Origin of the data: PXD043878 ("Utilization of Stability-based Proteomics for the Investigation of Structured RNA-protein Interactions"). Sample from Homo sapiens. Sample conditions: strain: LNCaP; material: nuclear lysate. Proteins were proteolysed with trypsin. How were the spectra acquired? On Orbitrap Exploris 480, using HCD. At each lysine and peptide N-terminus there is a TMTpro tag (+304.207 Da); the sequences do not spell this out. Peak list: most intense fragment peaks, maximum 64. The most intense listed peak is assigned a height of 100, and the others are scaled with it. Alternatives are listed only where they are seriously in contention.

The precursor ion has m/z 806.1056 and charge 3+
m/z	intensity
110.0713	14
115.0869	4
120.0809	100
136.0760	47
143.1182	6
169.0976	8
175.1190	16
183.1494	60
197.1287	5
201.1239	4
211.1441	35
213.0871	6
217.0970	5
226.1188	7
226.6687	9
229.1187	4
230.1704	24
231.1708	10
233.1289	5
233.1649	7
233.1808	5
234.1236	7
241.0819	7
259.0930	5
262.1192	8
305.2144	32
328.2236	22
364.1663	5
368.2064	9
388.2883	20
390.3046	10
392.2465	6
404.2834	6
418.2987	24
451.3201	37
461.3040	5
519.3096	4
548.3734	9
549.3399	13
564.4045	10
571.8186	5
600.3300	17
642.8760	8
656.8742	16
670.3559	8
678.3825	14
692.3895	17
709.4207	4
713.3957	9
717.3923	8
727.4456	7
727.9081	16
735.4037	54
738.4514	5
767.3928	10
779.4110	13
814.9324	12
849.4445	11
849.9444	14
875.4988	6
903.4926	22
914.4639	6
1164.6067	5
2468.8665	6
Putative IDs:
- GKNMCGLAACASYPIPLV [0.99]
Molecular formula: C95[13C]14H180N22[15N]4O28S3
Intensity explained: 25%
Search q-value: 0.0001
Source protein: Pro-cathepsin H (CTSH, P09668)
Position in protein: 318-335
Identified fragments:
231.1708  y2
328.2236  y3
571.8186  b5(2+)
600.3300  b6(2+)
656.8742  b7(2+)
692.3895  b8(2+)
727.9081  b9(2+)
779.4110  b10(2+)
814.9324  b11(2+)
849.4445  b12-H2O(2+)
136.0760  imm Y
305.2144  tag ion
849.9444  b12-H2O(2+)+i